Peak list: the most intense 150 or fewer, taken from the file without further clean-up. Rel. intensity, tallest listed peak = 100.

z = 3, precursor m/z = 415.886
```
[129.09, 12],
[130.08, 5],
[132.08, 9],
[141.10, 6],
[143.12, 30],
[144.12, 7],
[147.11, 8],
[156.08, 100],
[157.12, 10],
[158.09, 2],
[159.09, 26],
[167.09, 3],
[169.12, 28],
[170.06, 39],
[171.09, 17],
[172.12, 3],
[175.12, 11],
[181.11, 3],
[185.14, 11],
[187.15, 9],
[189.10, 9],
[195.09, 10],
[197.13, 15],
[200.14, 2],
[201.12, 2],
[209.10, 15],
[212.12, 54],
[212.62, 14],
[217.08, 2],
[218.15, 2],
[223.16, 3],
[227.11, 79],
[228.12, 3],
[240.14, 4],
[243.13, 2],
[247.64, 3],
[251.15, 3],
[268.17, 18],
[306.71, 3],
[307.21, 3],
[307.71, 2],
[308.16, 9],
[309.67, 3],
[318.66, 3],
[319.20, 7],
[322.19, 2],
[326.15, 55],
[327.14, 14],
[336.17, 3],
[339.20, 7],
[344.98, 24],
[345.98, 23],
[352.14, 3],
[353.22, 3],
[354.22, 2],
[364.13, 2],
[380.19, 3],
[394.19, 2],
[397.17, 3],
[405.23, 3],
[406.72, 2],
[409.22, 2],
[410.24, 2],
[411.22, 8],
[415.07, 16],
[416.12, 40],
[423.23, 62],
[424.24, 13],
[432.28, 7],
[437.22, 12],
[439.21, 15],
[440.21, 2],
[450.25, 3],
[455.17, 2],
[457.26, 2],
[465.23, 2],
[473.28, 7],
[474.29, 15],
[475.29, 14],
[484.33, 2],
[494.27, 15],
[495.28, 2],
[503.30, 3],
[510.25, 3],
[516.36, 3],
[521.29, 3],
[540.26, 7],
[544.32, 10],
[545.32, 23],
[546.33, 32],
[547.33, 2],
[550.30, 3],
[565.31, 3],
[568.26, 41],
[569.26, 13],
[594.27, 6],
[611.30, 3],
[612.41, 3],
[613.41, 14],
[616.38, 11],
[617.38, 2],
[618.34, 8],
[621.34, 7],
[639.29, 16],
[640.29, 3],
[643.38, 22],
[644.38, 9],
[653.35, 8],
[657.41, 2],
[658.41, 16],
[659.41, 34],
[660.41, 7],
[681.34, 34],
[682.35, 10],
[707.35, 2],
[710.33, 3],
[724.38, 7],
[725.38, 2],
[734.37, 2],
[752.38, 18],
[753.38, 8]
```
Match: MGHIELAAPVAH, 0.99
Share of listed intensity explained: 40% | Backbone bonds with an ion: 7 of 11 | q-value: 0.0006 | Species: Brucella abortus | Measured neutral mass: 1244.636 Da | Termini: one end was not made by the enzyme
Fragment matches:
  156.08 y1
  209.10 y2-H2O
  212.12 y4++
  212.62 y4++ M+1
  227.11 y2
  228.12 y2 M+1
  240.14 internal AAP
  247.64 y5++
  268.17 internal APV
  339.20 internal AAPV
  353.22 internal LAAP
  380.19 internal HIE
  405.23 y4-H2O
  411.22 a4
  423.23 y4
  437.22 internal GHIE
  439.21 b4
  440.21 b4 M+1
  494.27 y5
  495.28 y5 M+1
  540.26 a5
  565.31 y6
  568.26 b5
  569.26 b5 M+1
  653.35 a6
  681.34 b6
  682.35 b6 M+1
  724.38 a7
  725.38 a7 M+1
  734.37 b7-H2O
  752.38 b7

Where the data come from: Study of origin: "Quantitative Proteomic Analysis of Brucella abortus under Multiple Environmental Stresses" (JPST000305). The sample was sourced from Brucella abortus. Recorded for this sample: strain: 104-M; material: cells. The enzyme used for digestion was trypsin. These spectra were measured on Q Exactive.